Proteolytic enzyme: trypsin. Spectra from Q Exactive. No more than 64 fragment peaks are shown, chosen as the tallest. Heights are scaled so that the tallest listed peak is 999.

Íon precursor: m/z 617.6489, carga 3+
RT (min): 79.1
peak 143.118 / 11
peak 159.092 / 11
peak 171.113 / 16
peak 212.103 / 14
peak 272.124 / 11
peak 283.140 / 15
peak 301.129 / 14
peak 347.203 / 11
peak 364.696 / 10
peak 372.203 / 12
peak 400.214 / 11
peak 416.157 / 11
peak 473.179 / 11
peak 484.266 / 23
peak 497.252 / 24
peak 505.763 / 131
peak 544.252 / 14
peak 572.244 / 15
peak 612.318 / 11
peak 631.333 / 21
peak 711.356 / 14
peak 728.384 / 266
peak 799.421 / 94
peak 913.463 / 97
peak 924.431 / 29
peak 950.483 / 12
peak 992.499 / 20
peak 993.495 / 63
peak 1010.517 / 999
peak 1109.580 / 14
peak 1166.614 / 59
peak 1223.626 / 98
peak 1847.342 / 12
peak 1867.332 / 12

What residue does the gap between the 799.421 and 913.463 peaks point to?
Gap: 114.042 | Match: asparagine (N) | Residue mass: 114.043

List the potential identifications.
VAVGDWGGVPNAPFHTAR
Confidence: very strong

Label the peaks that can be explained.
[(347.203, "y3+"), (484.266, "y4+"), (631.333, "y5+"), (728.384, "y6+"), (364.696, "y6++"), (799.421, "y7+"), (400.214, "y7++"), (913.463, "y8+"), (1010.517, "y9+"), (505.763, "y9++"), (1109.580, "y10+"), (1166.614, "y11+"), (1223.626, "y12+"), (612.318, "y12++"), (171.113, "b2+"), (711.356, "y6-NH3+"), (992.499, "y9-H2O+"), (993.495, "y9-NH3+"), (497.252, "y9-NH3++"), (143.118, "a2+"), (212.103, "internal-PN"), (272.124, "internal-VGD"), (283.140, "internal-PNA"), (301.129, "internal-WGG"), (416.157, "internal-GDWG"), (159.092, "imm. W")]